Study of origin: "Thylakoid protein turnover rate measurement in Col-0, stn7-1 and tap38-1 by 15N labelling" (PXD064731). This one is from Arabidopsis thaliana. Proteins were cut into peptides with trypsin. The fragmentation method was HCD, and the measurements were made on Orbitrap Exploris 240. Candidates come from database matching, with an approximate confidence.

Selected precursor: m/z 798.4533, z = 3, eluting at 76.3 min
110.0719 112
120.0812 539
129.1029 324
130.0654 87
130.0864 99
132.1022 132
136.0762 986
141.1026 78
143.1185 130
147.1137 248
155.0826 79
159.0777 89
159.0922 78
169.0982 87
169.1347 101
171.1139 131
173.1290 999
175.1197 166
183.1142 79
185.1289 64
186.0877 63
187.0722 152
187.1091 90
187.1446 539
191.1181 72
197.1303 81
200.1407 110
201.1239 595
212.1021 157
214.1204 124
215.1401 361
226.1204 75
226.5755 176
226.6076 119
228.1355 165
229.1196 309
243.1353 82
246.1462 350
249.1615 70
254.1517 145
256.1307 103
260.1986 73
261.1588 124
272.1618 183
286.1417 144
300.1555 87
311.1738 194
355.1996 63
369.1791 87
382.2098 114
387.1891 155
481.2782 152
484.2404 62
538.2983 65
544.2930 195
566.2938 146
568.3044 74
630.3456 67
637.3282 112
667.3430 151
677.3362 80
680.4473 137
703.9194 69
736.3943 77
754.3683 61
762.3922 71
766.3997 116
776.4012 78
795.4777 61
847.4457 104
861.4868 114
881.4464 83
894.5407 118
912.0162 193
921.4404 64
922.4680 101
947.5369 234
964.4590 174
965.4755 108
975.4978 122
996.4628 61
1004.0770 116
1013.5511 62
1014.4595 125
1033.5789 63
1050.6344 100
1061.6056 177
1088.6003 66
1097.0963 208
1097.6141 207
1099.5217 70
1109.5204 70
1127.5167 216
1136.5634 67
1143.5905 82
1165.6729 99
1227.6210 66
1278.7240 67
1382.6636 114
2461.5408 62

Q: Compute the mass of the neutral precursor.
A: The value is 2392.338 Da, the product of (m/z − 1.00728) and 3.

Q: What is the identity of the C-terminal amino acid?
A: K, that is, lysine.

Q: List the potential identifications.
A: SLADLATSLDKIDGVVDHGLIIK
Conf.: 0.99

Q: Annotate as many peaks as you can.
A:
147.11: y1 +K
260.20: y2 +I
187.14: y3^2+ +I
680.45: y6 +HGL
795.48: y7 +D
894.54: y8 +V
1050.63: y10 +GV
1165.67: y11 +D
1278.72: y12 +I
703.92: y13^2+ +K
861.49: y16^2+ +SLD
912.02: y17^2+ +T
947.54: y18^2+ +A
1004.08: y19^2+ +L
1061.61: y20^2+ +D
1097.10: y21^2+ +A
201.12: b2 +SL
272.16: b3 +A
387.19: b4 +D
129.10: y1-H2O
130.09: y1-NH3
1088.60: y21-NH3^2+
183.11: b2-H2O
254.15: b3-H2O
369.18: b4-H2O
173.13: a2
286.14: internal IDG
300.16: internal LAD
110.07: immonium H

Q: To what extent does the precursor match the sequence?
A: The mass error is +7.0 ppm, as the calculated m/z is 798.4477.

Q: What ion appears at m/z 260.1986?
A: What appears at m/z 260.1986 is y2, namely the last 2 residues (IK), charge 1+.

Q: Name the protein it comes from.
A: Probable ribose-5-phosphate isomerase 4, chloroplastic (RPI4, Q9FI13), residues 238 to 260 (shared; other genes: 1).